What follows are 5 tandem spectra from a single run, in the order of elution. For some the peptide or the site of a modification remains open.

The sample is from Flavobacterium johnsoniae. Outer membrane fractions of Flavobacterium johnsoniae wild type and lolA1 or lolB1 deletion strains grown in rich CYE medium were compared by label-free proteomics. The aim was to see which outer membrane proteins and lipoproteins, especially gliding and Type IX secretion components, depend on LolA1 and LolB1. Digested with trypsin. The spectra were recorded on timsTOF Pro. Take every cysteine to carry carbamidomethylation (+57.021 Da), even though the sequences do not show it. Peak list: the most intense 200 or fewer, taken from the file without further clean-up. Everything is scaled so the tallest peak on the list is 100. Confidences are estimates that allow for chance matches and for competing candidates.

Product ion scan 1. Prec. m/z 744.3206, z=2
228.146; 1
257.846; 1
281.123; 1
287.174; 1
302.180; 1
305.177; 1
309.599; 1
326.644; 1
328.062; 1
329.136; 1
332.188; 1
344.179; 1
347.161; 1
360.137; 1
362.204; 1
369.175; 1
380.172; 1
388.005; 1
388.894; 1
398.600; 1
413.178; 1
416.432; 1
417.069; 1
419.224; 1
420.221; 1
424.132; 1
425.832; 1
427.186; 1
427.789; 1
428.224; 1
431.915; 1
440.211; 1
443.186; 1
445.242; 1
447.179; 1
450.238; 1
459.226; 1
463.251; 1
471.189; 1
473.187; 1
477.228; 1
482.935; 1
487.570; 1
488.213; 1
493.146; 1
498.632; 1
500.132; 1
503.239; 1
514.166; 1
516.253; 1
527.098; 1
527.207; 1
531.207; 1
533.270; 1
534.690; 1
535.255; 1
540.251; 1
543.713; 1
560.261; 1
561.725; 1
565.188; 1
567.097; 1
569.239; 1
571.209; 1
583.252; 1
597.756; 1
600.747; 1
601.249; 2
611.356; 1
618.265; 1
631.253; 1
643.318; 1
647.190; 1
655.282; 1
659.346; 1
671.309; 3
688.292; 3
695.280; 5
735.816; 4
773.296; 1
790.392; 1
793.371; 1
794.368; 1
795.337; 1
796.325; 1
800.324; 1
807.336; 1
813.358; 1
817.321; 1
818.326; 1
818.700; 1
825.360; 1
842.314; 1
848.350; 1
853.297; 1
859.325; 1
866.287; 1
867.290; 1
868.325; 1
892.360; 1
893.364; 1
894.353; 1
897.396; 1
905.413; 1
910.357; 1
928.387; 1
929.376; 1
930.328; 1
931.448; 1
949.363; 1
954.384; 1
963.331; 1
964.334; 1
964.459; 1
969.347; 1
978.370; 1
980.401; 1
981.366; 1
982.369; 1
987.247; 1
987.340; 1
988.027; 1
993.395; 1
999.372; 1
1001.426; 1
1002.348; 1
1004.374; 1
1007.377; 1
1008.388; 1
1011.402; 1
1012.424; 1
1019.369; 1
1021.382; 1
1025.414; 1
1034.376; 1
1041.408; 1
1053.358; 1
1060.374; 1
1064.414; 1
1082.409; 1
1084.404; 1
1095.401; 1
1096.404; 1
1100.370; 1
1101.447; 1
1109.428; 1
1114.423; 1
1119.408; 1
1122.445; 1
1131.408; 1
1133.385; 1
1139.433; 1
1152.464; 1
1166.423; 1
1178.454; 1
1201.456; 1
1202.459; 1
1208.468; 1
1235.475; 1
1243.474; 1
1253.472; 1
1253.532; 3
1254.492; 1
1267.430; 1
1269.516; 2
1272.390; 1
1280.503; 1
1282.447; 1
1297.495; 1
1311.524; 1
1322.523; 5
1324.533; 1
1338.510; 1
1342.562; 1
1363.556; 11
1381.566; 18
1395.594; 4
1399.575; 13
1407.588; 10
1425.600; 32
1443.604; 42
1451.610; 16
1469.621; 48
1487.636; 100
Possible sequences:
1. FSIEGHTDNTGSAK + an aluminium ion in place of three protons (+23.958 Da) (site open) 0.40
2. something unlisted 0.60
Fragment annotation: 287.174 [y_3-H2O+] | 305.177 [y_3+] | 362.204 [y_4+] | 445.242 [y_5-H2O+] | 447.179 [b_8-H2O++] | 459.226 [b_4-H2O+] | 463.251 [y_5+] | 477.228 [b_4+] | 516.253 [b_5-H2O+] | 560.261 [y_6-NH3+] | 561.725 [y_11-H2O++] | 618.265 [y_12-H2O++] | 643.318 [a_6+] | 671.309 [b_6+] | 735.816 [parent-NH3++] | 817.321 [y_8+] | 818.326 [y_8+ iso1] | 954.384 [y_9+] | 993.395 [y_10-H2O+] | 1007.377 [b_9-H2O+] | 1008.388 [b_9-H2O+ iso1] | 1011.402 [y_10+] | 1109.428 [b_10-NH3+] | 1122.445 [y_11-H2O+] | 1166.423 [b_11-NH3+] | 1253.472 [b_12-NH3+] | 1253.532 [y_12+] | 1487.636 [parent+]

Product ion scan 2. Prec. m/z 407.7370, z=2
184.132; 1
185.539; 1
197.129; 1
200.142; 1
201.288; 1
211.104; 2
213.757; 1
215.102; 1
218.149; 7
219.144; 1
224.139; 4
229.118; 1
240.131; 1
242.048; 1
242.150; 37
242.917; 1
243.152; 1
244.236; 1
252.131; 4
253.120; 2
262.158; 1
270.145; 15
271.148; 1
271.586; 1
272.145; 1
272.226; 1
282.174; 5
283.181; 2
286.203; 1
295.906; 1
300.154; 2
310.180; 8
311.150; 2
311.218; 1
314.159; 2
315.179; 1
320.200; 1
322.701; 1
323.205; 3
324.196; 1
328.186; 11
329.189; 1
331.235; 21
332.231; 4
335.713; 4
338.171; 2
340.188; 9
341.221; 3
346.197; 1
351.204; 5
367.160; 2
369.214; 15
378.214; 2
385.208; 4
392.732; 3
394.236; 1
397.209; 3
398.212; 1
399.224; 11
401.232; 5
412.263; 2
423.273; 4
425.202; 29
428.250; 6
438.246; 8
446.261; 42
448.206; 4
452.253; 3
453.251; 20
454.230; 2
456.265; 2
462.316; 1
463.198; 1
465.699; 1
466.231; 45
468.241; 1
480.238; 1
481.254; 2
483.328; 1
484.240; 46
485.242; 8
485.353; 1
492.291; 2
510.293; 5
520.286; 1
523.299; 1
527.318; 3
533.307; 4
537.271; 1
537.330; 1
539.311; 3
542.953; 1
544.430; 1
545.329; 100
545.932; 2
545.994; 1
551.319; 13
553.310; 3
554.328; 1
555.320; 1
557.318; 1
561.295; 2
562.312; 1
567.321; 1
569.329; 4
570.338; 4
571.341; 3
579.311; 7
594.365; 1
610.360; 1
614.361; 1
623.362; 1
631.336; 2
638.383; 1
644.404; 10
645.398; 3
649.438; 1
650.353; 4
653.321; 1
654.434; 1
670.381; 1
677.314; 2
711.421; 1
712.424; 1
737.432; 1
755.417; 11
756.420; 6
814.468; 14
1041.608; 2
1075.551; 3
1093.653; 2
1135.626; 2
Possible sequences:
1. ST[-18.0106]VVDIAK 0.50
2. S[-18.0106]TVVDIAK 0.40
Fragment annotation (top candidate): 215.102 [int(VD)] | 218.149 [y_2+] | 229.118 [int(DI)] | 242.150 [a_3+] | 243.152 [a_3+ iso1] | 252.131 [b_3-H2O+] | 270.145 [b_3+] | 271.148 [b_3+ iso1] | 300.154 [int(DIA)] | 322.701 [y_6++] | 328.186 [int(VDI)] | 329.189 [int(VDI) iso1] | 331.235 [y_3+] | 341.221 [a_4+] | 351.204 [b_4-H2O+] | 369.214 [b_4+] | 397.209 [int(T[-18.0106]VVD)] | 398.212 [int(T[-18.0106]VVD) iso1] | 399.224 [parent-NH3++] | 428.250 [y_4-H2O+] | 446.261 [y_4+] | 466.231 [b_5-H2O+] | 484.240 [b_5+] | 485.242 [b_5+ iso1] | 527.318 [y_5-H2O+] | 545.329 [y_5+] | 579.311 [b_6-H2O+] | 644.404 [y_6+] | 650.353 [b_7-H2O+] | 814.468 [parent+]

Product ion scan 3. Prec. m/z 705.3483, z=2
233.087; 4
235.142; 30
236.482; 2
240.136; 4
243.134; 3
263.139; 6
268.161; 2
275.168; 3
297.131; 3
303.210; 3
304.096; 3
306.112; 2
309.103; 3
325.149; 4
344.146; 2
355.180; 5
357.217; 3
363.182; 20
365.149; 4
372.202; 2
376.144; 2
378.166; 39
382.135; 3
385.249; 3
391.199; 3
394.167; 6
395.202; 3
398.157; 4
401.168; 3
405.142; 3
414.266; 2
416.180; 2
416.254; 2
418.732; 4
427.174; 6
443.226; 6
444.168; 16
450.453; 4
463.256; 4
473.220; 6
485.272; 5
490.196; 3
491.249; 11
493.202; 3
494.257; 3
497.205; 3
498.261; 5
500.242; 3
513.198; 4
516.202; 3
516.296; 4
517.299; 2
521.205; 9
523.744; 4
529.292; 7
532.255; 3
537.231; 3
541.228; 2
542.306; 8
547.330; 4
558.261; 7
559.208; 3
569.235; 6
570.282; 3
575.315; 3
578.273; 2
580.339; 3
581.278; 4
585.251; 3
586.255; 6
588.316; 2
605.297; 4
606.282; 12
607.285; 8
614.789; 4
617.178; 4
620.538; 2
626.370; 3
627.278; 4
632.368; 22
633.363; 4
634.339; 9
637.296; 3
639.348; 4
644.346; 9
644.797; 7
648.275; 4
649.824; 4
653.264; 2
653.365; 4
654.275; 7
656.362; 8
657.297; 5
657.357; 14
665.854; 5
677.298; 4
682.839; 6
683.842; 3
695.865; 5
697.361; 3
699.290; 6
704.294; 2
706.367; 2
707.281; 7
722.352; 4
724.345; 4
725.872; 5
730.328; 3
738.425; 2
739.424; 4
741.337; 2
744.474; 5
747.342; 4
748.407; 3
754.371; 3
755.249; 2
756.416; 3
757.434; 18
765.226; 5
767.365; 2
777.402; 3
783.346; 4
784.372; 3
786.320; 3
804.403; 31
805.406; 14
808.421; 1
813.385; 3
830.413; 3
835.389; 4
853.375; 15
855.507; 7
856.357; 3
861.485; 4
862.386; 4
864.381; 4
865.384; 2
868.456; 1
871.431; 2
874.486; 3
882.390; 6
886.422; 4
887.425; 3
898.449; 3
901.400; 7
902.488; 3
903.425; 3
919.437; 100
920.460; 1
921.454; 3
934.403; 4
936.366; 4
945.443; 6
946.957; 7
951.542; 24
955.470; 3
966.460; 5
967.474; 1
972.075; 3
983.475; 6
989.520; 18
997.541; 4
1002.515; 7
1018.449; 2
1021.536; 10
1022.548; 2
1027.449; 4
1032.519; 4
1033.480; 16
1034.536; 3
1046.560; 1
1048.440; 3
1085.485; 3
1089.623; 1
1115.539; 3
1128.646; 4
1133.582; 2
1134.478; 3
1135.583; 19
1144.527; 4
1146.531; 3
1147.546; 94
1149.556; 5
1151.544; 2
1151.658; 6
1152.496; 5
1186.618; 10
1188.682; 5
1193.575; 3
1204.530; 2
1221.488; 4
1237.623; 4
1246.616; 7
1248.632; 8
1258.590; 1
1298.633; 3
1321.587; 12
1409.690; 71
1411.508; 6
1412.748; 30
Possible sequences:
1. YVDLN[+0.9840]GDGVIDTK 0.99
PTMs: deamidation on N5; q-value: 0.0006
Fragment annotation: 235.142 [a_2+] | 263.139 [b_2+] | 344.146 [int(DLN[+0.9840])] | 378.166 [b_3+] | 401.168 [int(DLN[+0.9840]G)] | 463.256 [a_4+] | 491.249 [b_4+] | 606.282 [b_5+] | 607.285 [b_5+ iso1] | 804.403 [y_8+] | 805.406 [y_8+ iso1] | 919.437 [y_9+] | 1032.519 [y_10+] | 1147.546 [y_11+] | 1246.616 [y_12+]

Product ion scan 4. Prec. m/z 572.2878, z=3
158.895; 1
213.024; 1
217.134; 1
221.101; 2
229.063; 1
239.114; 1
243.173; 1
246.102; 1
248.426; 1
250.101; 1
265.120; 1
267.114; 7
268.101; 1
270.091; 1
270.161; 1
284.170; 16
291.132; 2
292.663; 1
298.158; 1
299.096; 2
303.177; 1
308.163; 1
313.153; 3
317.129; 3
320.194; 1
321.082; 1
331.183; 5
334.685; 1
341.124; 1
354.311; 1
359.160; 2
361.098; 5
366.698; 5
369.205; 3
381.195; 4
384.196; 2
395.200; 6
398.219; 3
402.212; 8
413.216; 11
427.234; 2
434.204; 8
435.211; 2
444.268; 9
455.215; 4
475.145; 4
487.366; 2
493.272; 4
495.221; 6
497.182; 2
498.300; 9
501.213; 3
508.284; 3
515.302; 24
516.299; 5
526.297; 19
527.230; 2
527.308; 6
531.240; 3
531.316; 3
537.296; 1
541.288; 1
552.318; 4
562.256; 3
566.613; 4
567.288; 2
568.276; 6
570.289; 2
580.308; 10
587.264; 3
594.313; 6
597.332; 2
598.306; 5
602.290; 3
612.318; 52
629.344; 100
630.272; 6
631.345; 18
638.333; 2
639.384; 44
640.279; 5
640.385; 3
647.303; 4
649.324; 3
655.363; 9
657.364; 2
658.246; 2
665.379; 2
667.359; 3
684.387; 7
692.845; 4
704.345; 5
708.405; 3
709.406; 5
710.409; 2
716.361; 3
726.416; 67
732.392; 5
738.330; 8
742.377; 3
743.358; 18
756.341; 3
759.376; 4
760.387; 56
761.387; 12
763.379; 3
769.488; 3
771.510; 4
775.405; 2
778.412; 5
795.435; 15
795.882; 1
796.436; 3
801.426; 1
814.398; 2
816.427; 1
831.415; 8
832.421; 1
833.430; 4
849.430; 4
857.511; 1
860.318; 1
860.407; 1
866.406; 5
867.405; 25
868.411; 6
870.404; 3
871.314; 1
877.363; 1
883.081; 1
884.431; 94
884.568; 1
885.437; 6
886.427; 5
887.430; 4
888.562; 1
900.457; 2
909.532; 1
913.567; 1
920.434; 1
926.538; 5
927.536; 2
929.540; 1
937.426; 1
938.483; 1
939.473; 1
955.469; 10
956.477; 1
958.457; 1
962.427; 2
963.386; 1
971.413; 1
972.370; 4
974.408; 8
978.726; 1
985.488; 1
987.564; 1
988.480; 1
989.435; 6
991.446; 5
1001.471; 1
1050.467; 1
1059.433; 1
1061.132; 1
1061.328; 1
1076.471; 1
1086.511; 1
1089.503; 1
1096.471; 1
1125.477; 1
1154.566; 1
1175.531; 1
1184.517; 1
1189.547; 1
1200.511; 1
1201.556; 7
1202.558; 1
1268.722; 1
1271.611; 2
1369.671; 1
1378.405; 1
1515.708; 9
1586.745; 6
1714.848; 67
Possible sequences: unidentified

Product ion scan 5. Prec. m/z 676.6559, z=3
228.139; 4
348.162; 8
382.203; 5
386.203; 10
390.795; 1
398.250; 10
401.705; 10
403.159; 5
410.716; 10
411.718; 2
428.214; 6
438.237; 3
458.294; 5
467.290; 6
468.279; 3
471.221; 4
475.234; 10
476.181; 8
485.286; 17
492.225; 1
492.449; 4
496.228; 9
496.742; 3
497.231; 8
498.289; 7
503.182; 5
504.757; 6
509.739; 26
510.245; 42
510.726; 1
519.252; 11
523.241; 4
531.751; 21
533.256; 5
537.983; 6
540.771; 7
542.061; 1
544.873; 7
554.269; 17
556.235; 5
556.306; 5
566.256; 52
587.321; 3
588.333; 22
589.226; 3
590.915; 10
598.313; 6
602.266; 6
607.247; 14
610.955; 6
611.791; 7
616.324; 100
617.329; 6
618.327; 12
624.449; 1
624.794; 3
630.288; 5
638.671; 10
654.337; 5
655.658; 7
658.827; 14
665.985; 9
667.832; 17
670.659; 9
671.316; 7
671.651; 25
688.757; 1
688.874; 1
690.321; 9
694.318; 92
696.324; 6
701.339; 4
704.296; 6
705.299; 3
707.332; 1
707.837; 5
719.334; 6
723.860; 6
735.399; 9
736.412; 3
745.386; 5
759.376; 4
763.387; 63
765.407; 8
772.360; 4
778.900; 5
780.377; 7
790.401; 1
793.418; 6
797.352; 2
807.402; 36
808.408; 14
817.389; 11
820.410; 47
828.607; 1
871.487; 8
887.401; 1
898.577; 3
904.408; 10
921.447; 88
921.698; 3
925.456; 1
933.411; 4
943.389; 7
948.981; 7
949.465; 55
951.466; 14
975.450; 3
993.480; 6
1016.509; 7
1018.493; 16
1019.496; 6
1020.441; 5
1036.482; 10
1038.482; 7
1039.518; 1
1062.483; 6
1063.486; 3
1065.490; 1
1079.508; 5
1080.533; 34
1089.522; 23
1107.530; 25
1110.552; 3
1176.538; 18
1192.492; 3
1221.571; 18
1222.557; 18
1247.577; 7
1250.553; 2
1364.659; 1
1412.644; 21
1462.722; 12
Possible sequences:
1. RAVASMFGESANLQDFER 0.99
PTMs: none; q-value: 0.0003; Termini: one end was not made by the enzyme
Fragment annotation: 382.203 [b_7++] | 386.203 [int(SANL)] | 398.250 [b_4+] | 401.705 [b_8-H2O++] | 410.716 [b_8++] | 471.221 [int(NLQD)] | 475.234 [b_9++] | 485.286 [b_5+] | 496.742 [y_8++] | 509.739 [b_10-H2O++] | 510.245 [b_10-NH3++] | 531.751 [y_9-NH3++] | 554.269 [b_11++] | 566.256 [y_4+] | 588.333 [a_6+] | 598.313 [b_6-H2O+] | 616.324 [b_6+] | 617.329 [b_6+ iso1] | 658.827 [b_13-H2O++] | 667.832 [b_13++] | 670.659 [parent-H2O+++] | 694.318 [y_5+] | 735.399 [a_7+] | 745.386 [b_7-H2O+] | 763.387 [b_7+] | 772.360 [y_13++] | 780.377 [b_15-H2O++] | 807.402 [y_6+] | 808.408 [y_6+ iso1] | 820.410 [b_8+] | 904.408 [y_7-NH3+] | 921.447 [y_7+] | 949.465 [b_9+] | 975.450 [y_8-NH3+] | 1018.493 [b_10-H2O+] | 1019.496 [b_10-H2O+ iso1] | 1036.482 [b_10+] | 1062.483 [y_9-NH3+] | 1063.486 [y_9-NH3+ iso1] | 1079.508 [y_9+] | 1089.522 [b_11-H2O+] | 1107.530 [b_11+] | 1221.571 [b_12+] | 1247.577 [y_11-H2O+] | 1412.644 [y_12+] | 1462.722 [b_14+]